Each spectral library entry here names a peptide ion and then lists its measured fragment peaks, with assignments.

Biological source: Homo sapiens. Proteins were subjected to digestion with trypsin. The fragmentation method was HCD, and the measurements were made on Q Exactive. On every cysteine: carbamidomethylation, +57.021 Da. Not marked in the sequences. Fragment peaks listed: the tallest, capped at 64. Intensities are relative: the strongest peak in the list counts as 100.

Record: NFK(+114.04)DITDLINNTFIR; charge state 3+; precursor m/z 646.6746
102.056/7
110.072/22
120.081/84 immonium F
127.076/6
129.103/15
130.066/9
130.087/7
136.076/22
141.103/6
143.118/6
147.113/12
171.113/6
175.087/7
175.119/49 y1+
183.150/6
185.165/6
191.118/37
197.129/8 internal-IT-H2O
199.181/11 internal-LI-CO
201.124/21 internal-DI-CO
215.140/6 internal-IT
217.083/9 internal-TD
217.098/11
217.636/18
217.650/7
219.113/47
227.176/6 internal-LI
228.134/9 internal-IN
229.093/8 internal-NN
229.119/12 internal-DI
229.156/9
233.165/10 internal-FI-CO
234.124/45 a2+
242.150/8
261.159/7 internal-FI
262.119/10 b2+
271.177/8 y2-NH3+
288.204/18 y2+
302.406/7
358.173/7 b5-NH3++
425.264/8
435.273/19 y3+
471.256/10 internal-K(+114.04)DI
504.257/11 b3+
536.321/16 y4+
561.319/6
633.339/9 y5-NH3+
650.365/31 y5+
659.385/8
687.333/8
732.367/6 b5+
747.383/53 y6-NH3+
763.921/8
764.408/100 y6+
773.471/8
775.376/7
800.418/8
812.450/72
860.469/27 y7-NH3+
877.493/26 y7+
948.443/12 b7+
959.541/12
990.576/8 y8+
1061.528/10 b8+
Assignment confidence: 99%

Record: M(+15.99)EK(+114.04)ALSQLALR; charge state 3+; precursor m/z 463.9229
101.060/6
101.072/7 immonium Q
102.056/8 immonium E
105.066/4
110.072/23
111.045/5
115.051/4
116.031/4
120.081/18
121.102/4
123.081/12
129.066/6
129.103/13
130.087/5
136.076/8
141.103/13
147.077/8
147.113/8
155.118/4
157.134/5
158.093/4 y1-NH3+
175.072/4
175.119/26 y1+
181.086/7
183.113/23
185.129/5
189.066/5
189.160/4
195.088/5
199.097/38
199.181/4
201.124/13
216.098/6
216.124/7
219.797/9
222.019/14
231.123/15
264.030/5
272.176/5
276.168/4
288.203/10 y2+
291.690/4
294.147/5
338.180/7
347.079/4
359.029/5
359.241/29 y3+
360.029/8
361.027/14
376.082/55
377.091/4
391.106/28
420.109/23
421.117/100
431.088/6
434.125/10
446.214/8
472.325/29 y4+
506.259/4
561.310/4
562.313/5
583.359/7 y5-NH3+
600.384/9 y5+
687.417/13 y6+
Assignment confidence: 99%

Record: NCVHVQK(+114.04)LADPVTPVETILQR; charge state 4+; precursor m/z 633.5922
101.072/13 immonium Q
102.056/17 immonium E
110.072/37 immonium H
115.087/19
116.071/11
120.081/45
127.087/12
129.103/24
130.087/9
132.077/18
136.076/31
143.118/28
147.113/18
169.134/100
171.113/14
175.119/52 y1+
180.102/32
185.093/8
185.129/12
185.165/8
187.144/20
189.160/8
191.085/14
197.129/60
199.181/10
201.124/26
212.103/9
213.088/14
215.140/15
217.516/36
229.119/11
242.151/9
251.151/11
261.127/12
275.081/21 b2+
280.166/17 internal-PVT-H2O
298.176/19 internal-PVT
303.178/21 y2+
326.171/18 internal-PVE
389.183/9
416.263/48 y3+
478.283/34 y8++
488.284/21
503.290/12
511.211/12 b4+
529.347/19 y4+
534.269/9
543.363/10
592.816/14
610.276/11 b5+
624.816/18
630.395/44 y5+
651.349/22
706.427/15
738.334/9 b6+
741.427/9 y6-H2O+
749.372/9
759.438/70 y6+
843.486/8
858.508/19 y7+
941.572/9
955.559/43 y8+
1005.565/13
1279.620/10 b10+
Assignment confidence: 99%

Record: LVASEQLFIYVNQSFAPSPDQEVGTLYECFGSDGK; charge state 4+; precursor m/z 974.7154
101.072/18 immonium Q
110.072/14
120.081/88 immonium F
129.103/26 y1-H2O+
130.087/16 y1-NH3+
133.087/10
136.076/100 immonium Y
147.113/21 y1+
157.098/11 internal-VG
175.120/13
185.093/24 internal-PS
185.165/50 a2+
201.124/12
204.135/38 y2+
213.088/16 internal-PD
213.160/42 b2+
214.119/11 internal-VN
226.083/14
227.176/24
228.135/11
230.114/13 internal-EQ-CO
235.108/9 internal-SF
235.145/11
243.109/33 internal-NQ
249.161/11
258.109/14 internal-EQ
261.160/13 internal-LF
284.197/17 b3+
293.114/11 internal-YE
302.404/20
312.130/21 internal-NQS-H2O
319.162/17 y3+
330.142/9 internal-NQS
340.261/13
341.146/37 internal-PDQ
377.183/11 internal-YVN
395.230/21
397.173/20 internal-PSPD
406.195/17 y4+
450.203/9
463.216/37 y5+
468.214/10
470.189/30 internal-PDQE
529.265/10
569.261/10 internal-PDQEV
576.282/15
592.277/10 y6-H2O+
610.282/25 y6+
628.333/9 b6+
654.274/24 internal-PSPDQE
741.417/20 b7+
753.353/13
770.317/36 y7+
789.414/12
888.489/23 b8+
893.402/12
899.359/35 y8+
957.513/67
1001.570/19 b9+
1043.463/11 y19++
1062.423/61 y9+
1175.508/14 y10+
1183.605/10
1333.574/25 y12+
Assignment confidence: 99%

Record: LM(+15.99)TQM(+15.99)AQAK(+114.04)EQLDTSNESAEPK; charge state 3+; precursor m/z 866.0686
101.072/6 immonium Q
104.963/4
109.065/7
119.082/5
122.196/5
123.081/25
129.103/19 y1-H2O+
130.087/5 y1-NH3+
147.113/7 y1+
155.680/5
169.134/9
180.102/100
197.081/5
197.129/14 b2-CH4SO+
217.071/4
219.562/6
219.580/6
219.589/5
226.155/15 y2-H2O+
230.113/12 internal-TQ
240.099/8 internal-EQ-H2O
244.100/8
244.166/73 y2+
249.091/5 internal-M(+15.99)T
258.109/6 internal-EQ
261.127/52 b2+
298.177/6 b3-CH4SO+
302.387/10
302.408/22
325.188/5
344.165/6 b3-H2O+
347.138/9 internal-QM(+15.99)A
355.198/16 y3-H2O+
362.175/9 b3+
372.189/8 internal-K(+114.04)E
373.209/8 y3+
411.707/11
411.737/5
443.225/11 internal-AK(+114.04)E
444.247/9 y4+
485.485/4
531.277/17 y5+
571.283/7 internal-QAK(+114.04)E
576.244/6
644.312/5 b6-CH4SO+
650.805/6 y12-H2O++
664.312/7
772.362/6 b7-CH4SO+
774.366/16 y7+
802.439/7
845.405/8 y14++
861.396/23 y8+
936.442/6 y16-NH3++
962.444/25 y9+
1077.469/39 y10+
1160.518/6
1190.557/18 y11+
1302.587/6
1318.608/14 y12+
1447.658/6 y13+
1448.658/9 y13+ iso1
1870.829/5
1916.082/5
2485.562/5
Assignment confidence: 99%